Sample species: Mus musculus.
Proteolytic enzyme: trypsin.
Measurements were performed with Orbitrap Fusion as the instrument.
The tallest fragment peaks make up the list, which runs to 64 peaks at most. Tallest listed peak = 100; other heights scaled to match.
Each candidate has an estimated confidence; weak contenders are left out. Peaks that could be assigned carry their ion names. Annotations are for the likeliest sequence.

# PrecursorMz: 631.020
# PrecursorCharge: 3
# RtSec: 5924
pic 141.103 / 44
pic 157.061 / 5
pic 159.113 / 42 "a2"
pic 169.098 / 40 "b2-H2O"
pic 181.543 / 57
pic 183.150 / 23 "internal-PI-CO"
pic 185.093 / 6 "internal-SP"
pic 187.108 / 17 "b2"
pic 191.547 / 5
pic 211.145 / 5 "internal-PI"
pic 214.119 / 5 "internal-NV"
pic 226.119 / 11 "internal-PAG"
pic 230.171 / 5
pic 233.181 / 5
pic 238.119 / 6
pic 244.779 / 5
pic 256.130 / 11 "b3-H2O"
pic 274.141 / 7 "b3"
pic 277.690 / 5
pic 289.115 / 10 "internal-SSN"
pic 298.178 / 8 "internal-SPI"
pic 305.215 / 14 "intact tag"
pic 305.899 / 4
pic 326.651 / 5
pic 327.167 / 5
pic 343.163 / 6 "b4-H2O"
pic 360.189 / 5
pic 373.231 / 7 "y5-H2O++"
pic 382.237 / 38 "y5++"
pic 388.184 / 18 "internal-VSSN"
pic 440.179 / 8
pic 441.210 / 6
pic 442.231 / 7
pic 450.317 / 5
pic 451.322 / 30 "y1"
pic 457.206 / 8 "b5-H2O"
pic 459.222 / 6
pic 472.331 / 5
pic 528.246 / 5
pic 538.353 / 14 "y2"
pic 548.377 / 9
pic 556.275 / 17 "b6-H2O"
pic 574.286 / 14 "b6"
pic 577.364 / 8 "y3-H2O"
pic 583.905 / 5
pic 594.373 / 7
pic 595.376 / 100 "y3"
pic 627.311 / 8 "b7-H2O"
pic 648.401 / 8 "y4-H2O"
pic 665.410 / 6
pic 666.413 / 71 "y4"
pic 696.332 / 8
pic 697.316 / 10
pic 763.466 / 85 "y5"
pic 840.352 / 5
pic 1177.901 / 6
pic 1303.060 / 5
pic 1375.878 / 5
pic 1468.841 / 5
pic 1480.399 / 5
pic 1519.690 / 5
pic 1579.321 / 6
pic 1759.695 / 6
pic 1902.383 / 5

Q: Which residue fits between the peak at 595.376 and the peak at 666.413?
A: The gap equals 71.037 and corresponds to alanine (A), which has a residue mass of 71.037.

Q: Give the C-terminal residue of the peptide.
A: Lysine, i.e. K.

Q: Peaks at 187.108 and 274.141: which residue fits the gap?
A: That is a gap of 87.033, so it matches serine (S) (residue mass 87.032).

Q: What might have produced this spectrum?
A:
#1 SVSSNVASVSPIPAGSK(+304.21): very high, 99%

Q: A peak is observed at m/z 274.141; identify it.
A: m/z 274.141 is assigned as b3, that is, the first 3 residues (SVS), charge 1+.

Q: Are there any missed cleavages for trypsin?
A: Missed cleavages: none.

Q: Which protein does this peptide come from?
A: Cytoplasmic dynein 1 light intermediate chain 1 (Dync1li1, Q8R1Q8), residues 412 to 428.

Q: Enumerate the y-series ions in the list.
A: y1, y2, y3, y4 and y5.